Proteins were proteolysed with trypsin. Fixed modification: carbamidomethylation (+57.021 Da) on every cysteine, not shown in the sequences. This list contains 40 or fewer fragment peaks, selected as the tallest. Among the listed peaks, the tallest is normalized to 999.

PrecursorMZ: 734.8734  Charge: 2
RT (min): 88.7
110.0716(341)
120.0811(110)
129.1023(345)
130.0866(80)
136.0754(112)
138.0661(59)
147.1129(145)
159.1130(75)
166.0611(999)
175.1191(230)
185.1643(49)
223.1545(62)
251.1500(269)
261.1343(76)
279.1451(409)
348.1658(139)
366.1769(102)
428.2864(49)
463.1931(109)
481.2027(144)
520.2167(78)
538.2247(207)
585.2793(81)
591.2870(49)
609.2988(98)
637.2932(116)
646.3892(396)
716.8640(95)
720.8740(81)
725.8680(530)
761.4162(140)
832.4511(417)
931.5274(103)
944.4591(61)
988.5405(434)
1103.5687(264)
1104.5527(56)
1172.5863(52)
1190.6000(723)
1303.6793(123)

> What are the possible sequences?
(fo)-HLSDGVADSGLTLR
Probability correct: 90%

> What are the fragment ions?
110.0716 = imm H, 138.0661 = a(1), 166.0611 = b(1), 175.1191 = y(1), 251.1500 = a(2), 261.1343 = b(2)-H2O, 279.1451 = b(2), 348.1658 = b(3)-H2O, 366.1769 = b(3), 463.1931 = b(4)-H2O, 481.2027 = b(4), 520.2167 = b(5)-H2O, 538.2247 = b(5), 609.2988 = a(6), 637.2932 = b(6), 646.3892 = y(6), 725.8680 = precursor-H2O++, 761.4162 = y(7), 832.4511 = y(8), 931.5274 = y(9), 988.5405 = y(10), 1103.5687 = y(11), 1172.5863 = y(12)-H2O, 1190.6000 = y(12), 1303.6793 = y(13)

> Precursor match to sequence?
Theory gives m/z 734.8732; the error is then +0.3 ppm.